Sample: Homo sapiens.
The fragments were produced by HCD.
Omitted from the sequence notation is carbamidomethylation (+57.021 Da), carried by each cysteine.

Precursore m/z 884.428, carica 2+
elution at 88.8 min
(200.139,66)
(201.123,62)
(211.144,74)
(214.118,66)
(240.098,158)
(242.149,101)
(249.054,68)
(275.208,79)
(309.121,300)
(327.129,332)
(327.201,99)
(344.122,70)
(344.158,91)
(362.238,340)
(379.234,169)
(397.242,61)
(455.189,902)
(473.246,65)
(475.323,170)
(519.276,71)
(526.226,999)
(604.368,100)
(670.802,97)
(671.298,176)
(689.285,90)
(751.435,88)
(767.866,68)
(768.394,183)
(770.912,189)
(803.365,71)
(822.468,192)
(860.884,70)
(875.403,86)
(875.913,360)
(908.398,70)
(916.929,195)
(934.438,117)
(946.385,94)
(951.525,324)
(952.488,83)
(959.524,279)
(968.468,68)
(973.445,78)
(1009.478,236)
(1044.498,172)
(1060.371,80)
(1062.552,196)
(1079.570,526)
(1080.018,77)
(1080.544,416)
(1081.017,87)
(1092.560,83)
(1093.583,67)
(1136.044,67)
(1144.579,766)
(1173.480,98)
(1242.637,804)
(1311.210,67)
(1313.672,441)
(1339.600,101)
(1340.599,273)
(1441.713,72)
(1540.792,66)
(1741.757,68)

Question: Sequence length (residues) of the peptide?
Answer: Length: 15 residues.

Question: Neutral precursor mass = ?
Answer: 1766.841 Da, which is the difference m/z − 1.00728 multiplied by 2.

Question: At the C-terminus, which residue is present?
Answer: Lysine, symbol K.

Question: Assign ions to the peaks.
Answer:
mz,ion
275.21,y2
362.24,y3
475.32,y4
604.37,y5
751.44,y6
822.47,y7
951.53,y8
1079.57,y9
1242.64,y10
1313.67,y11
1441.71,y12
327.13,b3
455.19,b4
526.23,b5
689.29,b6
946.39,b8
1062.55,y9-17
309.12,b3-18
875.91,precursor-17^2
201.12,int IS
344.16,int SQQ

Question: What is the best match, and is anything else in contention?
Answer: [Gln->pyro-Glu]-QSQQAYQEAFEISKK
Confidence: secure

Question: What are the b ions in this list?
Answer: b3, b4, b5, b6 and b8.

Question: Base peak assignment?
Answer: The peak at m/z 526.226 is assigned to b5, which represents the first 5 residues (QSQQA), charge 1+.

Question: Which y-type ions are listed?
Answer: y2, y3, y4, y5, y6, y7, y8, y9, y10, y11 and y12.

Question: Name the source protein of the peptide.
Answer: 14-3-3 protein zeta/delta (YWHAZ, P63104), residues 144 to 158.